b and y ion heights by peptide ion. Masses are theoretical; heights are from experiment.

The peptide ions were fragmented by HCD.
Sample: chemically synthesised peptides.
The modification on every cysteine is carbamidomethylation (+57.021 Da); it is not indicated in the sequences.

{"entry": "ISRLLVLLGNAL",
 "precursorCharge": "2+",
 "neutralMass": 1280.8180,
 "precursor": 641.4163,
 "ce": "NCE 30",
 "ions": [[132.102, 11, "y1"], [201.123, 1, "b2"], [203.139, 33, "y2"], [317.182, 5, "y3"], [341.734, 4, "b6++"], [357.224, 4, "b3"], [374.203, 7, "y4"], [454.818, 8, "b8++"], [483.329, 8, "b9++"], [487.287, 10, "y5"], [540.350, 11, "b10++"], [575.869, 79, "b11++"], [583.393, 23, "b5"], [600.372, 8, "y6"], [682.461, 70, "b6"], [699.440, 2, "y7"], [795.545, 100, "b7"], [908.629, 78, "b8"], [965.651, 44, "b9"], [1079.693, 34, "b10"], [1081.709, 1, "y10"], [1150.731, 8, "b11"], [1168.741, 2, "y11"]]}

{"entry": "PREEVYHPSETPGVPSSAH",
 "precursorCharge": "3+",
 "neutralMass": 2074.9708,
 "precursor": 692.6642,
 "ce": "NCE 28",
 "ions": [[156.077, 79, "y1"], [227.114, 13, "y2"], [254.161, 4, "b2"], [376.190, 7, "y8++"], [383.204, 1, "b3"], [401.178, 4, "y4"], [456.222, 30, "b7++"], [498.231, 76, "y5"], [504.749, 3, "b8++"], [512.246, 6, "b4"], [548.265, 13, "b9++"], [583.278, 38, "y12++"], [597.299, 5, "y6"], [611.315, 9, "b5"], [612.786, 25, "b10++"], [651.807, 4, "y13++"], [654.321, 34, "y7"], [663.310, 37, "b11++"], [740.347, 26, "b13++"], [751.373, 71, "y8"], [774.378, 42, "b6"], [782.873, 1, "y15++"], [789.881, 54, "b14++"], [838.407, 3, "b15++"], [847.394, 1, "y16++"], [852.421, 14, "y9"], [881.923, 3, "b16++"], [911.437, 100, "b7"], [925.439, 5, "b17++"], [960.958, 12, "b18++"], [981.464, 7, "y10"], [1008.490, 1, "b8"], [1068.496, 9, "y11"], [1165.548, 16, "y12"], [1224.564, 2, "b10"], [1325.612, 4, "b11"], [1578.755, 3, "b14"]]}

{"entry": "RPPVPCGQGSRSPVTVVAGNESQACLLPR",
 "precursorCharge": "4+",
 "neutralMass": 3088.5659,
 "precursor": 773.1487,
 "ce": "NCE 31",
 "ions": [[175.119, 23, "y1"], [272.172, 82, "y2"], [329.689, 4, "y5++"], [385.256, 28, "y3"], [427.216, 4, "b12+++"], [450.282, 5, "b4"], [498.340, 12, "y4"], [592.318, 5, "b17+++"], [640.320, 5, "b12++"], [658.370, 37, "y5"], [716.032, 16, "b21+++"], [729.408, 41, "y6"], [738.380, 19, "b14++"], [745.043, 6, "b22+++"], [764.387, 13, "b7"], [776.069, 5, "y22+++"], [788.904, 48, "b15++"], [811.408, 9, "b24+++"], [838.438, 100, "b16++"], [857.451, 31, "y16++"], [857.466, 31, "y7"], [887.973, 69, "b17++"], [892.446, 6, "b8"], [923.491, 35, "b18++"], [944.498, 46, "y8"], [952.002, 37, "b19++"], [1009.023, 20, "b20++"], [1073.541, 23, "y9"], [1073.545, 23, "b21++"], [1117.061, 6, "b22++"], [1187.584, 10, "y10"], [1192.600, 4, "b11"], [1216.609, 6, "b24++"], [1244.605, 13, "y11"], [1315.642, 7, "y12"]]}

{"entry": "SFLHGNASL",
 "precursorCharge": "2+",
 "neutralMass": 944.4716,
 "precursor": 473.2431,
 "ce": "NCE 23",
 "ions": [[110.071, 2, "H immonium"], [132.102, 90, "y1"], [219.134, 69, "y2"], [235.108, 12, "b2"], [290.171, 4, "y3"], [328.661, 2, "b6++"], [348.192, 2, "b3"], [364.180, 14, "b7++"], [407.696, 34, "b8++"], [429.727, 1, "y8++"], [461.235, 2, "y5"], [485.251, 11, "b4"], [542.272, 4, "b5"], [598.294, 4, "y6"], [656.315, 19, "b6"], [711.378, 19, "y7"], [727.352, 100, "b7"], [814.384, 89, "b8"], [858.447, 1, "y8"]]}

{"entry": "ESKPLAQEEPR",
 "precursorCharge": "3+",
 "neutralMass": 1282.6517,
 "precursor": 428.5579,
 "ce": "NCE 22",
 "ions": [[175.119, 6, "y1"], [265.632, 4, "y4++"], [272.172, 52, "y2"], [329.661, 31, "y5++"], [365.180, 11, "y6++"], [401.214, 38, "y3"], [470.248, 7, "y8++"], [530.257, 100, "y4"], [534.296, 10, "y9++"], [577.812, 8, "y10++"], [626.351, 8, "b6"], [658.315, 34, "y5"], [729.353, 5, "y6"]]}

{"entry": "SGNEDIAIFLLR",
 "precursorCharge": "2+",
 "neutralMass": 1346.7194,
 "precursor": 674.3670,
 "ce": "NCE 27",
 "ions": [[145.061, 4, "b2"], [175.119, 8, "y1"], [259.104, 12, "b3"], [288.203, 9, "y2"], [388.146, 13, "b4"], [401.287, 12, "y3"], [503.173, 13, "b5"], [548.355, 41, "y4"], [602.340, 2, "y10++"], [616.257, 6, "b6"], [661.440, 31, "y5"], [687.294, 7, "b7"], [732.477, 100, "y6"], [800.378, 4, "b8"], [845.561, 36, "y7"], [947.447, 2, "b9"], [960.588, 52, "y8"], [1060.531, 1, "b10"], [1089.630, 18, "y9"], [1203.673, 1, "y10"]]}

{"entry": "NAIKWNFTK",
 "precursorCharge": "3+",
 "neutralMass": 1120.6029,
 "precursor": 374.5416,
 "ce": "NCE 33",
 "ions": [[147.113, 77, "y1"], [186.087, 14, "b2"], [198.118, 11, "y3++"], [248.160, 81, "y2"], [299.171, 2, "b3"], [395.229, 52, "y3"], [412.227, 49, "y6++"], [468.769, 6, "y7++"], [509.272, 49, "y4"], [695.351, 100, "y5"], [823.446, 33, "y6"]]}

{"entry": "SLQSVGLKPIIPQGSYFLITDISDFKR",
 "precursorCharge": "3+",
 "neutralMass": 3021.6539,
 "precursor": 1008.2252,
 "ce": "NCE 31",
 "ions": [[175.119, 21, "y1"], [201.123, 18, "b2"], [303.214, 4, "y2"], [329.182, 17, "b3"], [383.216, 4, "y6++"], [416.214, 14, "b4"], [450.282, 25, "y3"], [491.254, 10, "y8++"], [512.313, 2, "b10++"], [547.796, 10, "y9++"], [565.309, 8, "y4"], [572.304, 8, "b6"], [604.338, 6, "y10++"], [652.341, 31, "y5"], [677.872, 11, "y11++"], [685.388, 17, "b7"], [709.922, 4, "b14++"], [759.404, 5, "y12++"], [765.425, 43, "y6"], [813.483, 6, "b8"], [831.430, 5, "y14++"], [834.970, 5, "b16++"], [880.452, 34, "y7"], [895.460, 3, "y15++"], [908.504, 8, "b17++"], [943.986, 59, "y16++"], [965.046, 3, "b18++"], [981.500, 100, "y8"], [1000.528, 5, "y17++"], [1023.620, 14, "b10"], [1094.584, 74, "y9"], [1105.596, 16, "y19++"], [1136.704, 89, "b11"], [1169.644, 8, "y20++"], [1207.668, 45, "y10"], [1254.697, 13, "y22++"], [1347.747, 8, "y24++"], [1354.737, 37, "y11"], [1361.815, 4, "b13"], [1418.837, 4, "b14"], [1505.869, 4, "b15"], [1517.800, 12, "y12"], [1604.832, 5, "y13"], [1661.853, 12, "y14"], [1886.965, 11, "y16"]]}